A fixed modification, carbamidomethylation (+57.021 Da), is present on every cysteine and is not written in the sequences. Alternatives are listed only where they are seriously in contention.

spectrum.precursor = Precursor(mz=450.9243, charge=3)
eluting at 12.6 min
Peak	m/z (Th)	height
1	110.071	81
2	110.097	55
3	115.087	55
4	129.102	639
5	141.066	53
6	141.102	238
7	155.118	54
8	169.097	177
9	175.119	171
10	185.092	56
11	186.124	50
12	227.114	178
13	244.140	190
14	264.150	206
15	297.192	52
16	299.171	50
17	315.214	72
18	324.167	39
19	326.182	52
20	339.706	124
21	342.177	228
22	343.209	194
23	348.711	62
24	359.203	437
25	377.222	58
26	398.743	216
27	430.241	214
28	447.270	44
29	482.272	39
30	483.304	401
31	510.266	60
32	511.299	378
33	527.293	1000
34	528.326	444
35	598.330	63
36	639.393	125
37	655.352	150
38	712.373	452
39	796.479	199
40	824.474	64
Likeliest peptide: SRVPAKGGAPAPSR
Probability: 99%
Modified residues: none
Intensity explained: 77%
Bond coverage: 10 of 13
Organism: Homo sapiens
Residues the ladder does not order: S1-R2, P4-A5, P12-S13
Annotation:
- 175.119: y1 +R
- 359.203: y3 +PS
- 430.241: y4 +A
- 527.293: y5 +P
- 264.150: y5^2
- 598.330: y6 +A
- 655.352: y7 +G
- 712.373: y8 +G
- 244.140: b2 +SR
- 343.209: b3 +V
- 511.299: b5 +PA
- 639.393: b6 +K
- 348.711: b7^2 +G
- 377.222: b8^2 +G
- 824.474: b9 +A
- 342.177: y3-NH3
- 510.266: y5-NH3
- 227.114: b2-NH3
- 326.182: b3-NH3
- 339.706: b7-H2O^2
- 315.214: a3
- 483.304: a5
- 796.479: a9
- 141.102: int(PA-CO)
- 169.097: int(PA)
- 185.092: int(PS)
- 186.124: int(KG)
- 297.192: int(PAK)
- 482.272: int(PAKGGA)

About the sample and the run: Organism: Homo sapiens. The study asks why the celiac disease associated HLA-DQ variants DQ2.5, DQ2.2 and DQ7.5 carry different disease risks by comparing the self-peptides they present. HLA-DQ molecules were affinity purified from nine EBV-transformed B-lymphoblastoid cell lines, three per DQ type, and the bound peptides were eluted. Each cell line had two biological experiments, each run in triplicate by LC-MS/MS, for label-free relative quantification and binding motif analysis. Recorded for this sample: strain: EBV-transformed B-lymphoblastoid cell line; material: cells; medium: RPMI with 10% fetal calf serum; extract: HLA-DQ bound peptides, anti-DQ affinity purification and acid elution; method: nano-LC C18, Q Exactive data-dependent acquisition, positive mode. Method used for fragmentation: HCD.